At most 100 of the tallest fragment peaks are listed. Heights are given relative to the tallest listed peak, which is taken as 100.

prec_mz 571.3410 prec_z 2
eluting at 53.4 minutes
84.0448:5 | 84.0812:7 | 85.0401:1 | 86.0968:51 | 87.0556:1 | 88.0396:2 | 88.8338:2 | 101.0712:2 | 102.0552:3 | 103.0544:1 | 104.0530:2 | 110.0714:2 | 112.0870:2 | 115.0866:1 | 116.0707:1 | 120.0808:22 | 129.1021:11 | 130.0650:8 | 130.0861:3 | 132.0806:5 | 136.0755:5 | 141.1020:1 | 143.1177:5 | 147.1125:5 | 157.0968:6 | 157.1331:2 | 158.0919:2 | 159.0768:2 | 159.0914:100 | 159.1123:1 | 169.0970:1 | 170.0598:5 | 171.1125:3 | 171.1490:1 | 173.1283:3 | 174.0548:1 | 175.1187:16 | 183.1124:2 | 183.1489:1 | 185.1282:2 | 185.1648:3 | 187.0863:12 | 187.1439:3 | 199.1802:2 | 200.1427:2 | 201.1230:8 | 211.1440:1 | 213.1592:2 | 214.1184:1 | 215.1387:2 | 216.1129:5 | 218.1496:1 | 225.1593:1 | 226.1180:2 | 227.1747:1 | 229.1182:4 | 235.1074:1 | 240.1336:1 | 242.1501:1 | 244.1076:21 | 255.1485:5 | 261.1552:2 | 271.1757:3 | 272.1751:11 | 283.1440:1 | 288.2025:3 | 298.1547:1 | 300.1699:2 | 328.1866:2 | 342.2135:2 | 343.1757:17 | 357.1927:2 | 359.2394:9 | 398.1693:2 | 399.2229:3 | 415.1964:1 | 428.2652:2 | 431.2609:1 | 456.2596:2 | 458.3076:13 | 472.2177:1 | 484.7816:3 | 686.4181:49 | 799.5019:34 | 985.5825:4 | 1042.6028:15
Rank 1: VGWLDLVALR
Chance of being right: 0.99
Mods: none
Chemical formula: C54H88N14O13
Precursor error: +1.7 ppm
Share of listed intensity explained: 75%
Bonds covered: 8 of 9
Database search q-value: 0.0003
Neutral mass: 1140.667 Da
Order not fixed by the main ion series: D5-L6
Peak identities: Imm-W 159.09 | Imm-L/I 86.10 | y6 686.42 | y7 799.50 | internal-GW 244.11 | b3 343.18 | y1 175.12 | y9 1042.60 | y4 458.31 | a2 129.10 | internal-WL-28 272.18 | y3 359.24 | internal-LD-28 201.12 | b2 157.10 | internal-GW-28 216.11 | internal-VA-28 143.12 | y8 985.58 | internal-LD 229.12 | y2 288.20 | y8-17(2+) 484.78 | internal-VA 171.11 | y2-17 271.18 | internal-LV-28 185.16 | internal-DLVA 399.22 | internal-AL-28 157.13 | internal-AL 185.13 | y1-17 158.09 | internal-GWL 357.19 | internal-WL 300.17 | internal-DLV 328.19 | internal-LV 213.16 | a4 428.27 | b4 456.26 | y3-17 342.21 | Imm-R-17 112.09 | Imm-D 88.04 | internal-WLD 415.20 | internal-GWLD 472.22

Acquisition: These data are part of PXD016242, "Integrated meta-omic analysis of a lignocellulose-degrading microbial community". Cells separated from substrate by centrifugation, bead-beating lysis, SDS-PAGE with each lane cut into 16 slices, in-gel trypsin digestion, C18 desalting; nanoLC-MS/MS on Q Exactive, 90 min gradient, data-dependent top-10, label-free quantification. Recorded for this sample: organism: SEM1b microbial consortium (Ruminiclostridium thermocellum, Coprothermobacter proteolyticus, Methanothermobacter thermautotrophicus and others); material: cells from culture; medium: spruce cellulose medium; time: 13 h. Proteins were digested with trypsin. Peptides were fragmented with HCD and the spectra were recorded on Q Exactive.